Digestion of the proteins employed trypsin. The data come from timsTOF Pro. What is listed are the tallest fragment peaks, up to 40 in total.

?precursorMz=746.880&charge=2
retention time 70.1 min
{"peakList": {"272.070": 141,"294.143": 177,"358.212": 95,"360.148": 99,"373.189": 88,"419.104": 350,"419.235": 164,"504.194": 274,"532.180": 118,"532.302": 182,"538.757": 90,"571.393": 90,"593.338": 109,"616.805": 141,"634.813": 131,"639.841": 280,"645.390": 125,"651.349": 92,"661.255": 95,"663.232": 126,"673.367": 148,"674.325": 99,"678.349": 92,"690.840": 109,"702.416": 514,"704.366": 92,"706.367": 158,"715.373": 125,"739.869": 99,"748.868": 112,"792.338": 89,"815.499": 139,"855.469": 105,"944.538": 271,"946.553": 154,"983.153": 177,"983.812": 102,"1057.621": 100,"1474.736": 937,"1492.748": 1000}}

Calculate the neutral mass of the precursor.
The expression (m/z − 1.00728) × 2 evaluates to 1491.745 Da.

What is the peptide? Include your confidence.
QC[Carbamidomethyl]M[Oxidation]IELGILNSAK (very strong)

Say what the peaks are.
1492.748 [p], 702.416 [y7], 419.104 [b3-NH3], 944.538 [y9], 532.302 [y5], 272.070 [b2-NH3], 815.499 [y8], 645.390 [y6], 532.180 [b4-NH3], 1057.621 [y10], 674.325 [y12-NH3++]

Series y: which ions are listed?
y5, y6, y7, y8, y9 and y10.

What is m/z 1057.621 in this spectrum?
The peak at m/z 1057.621 comes from y10, that is, the last 10 residues (IELGILNSAK), charge 1+.

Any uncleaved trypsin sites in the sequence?
There are none.

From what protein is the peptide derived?
Methionine-gamma-lyase (SAMN05444388_106131, A0A1M5Q035), residues 392 to 404.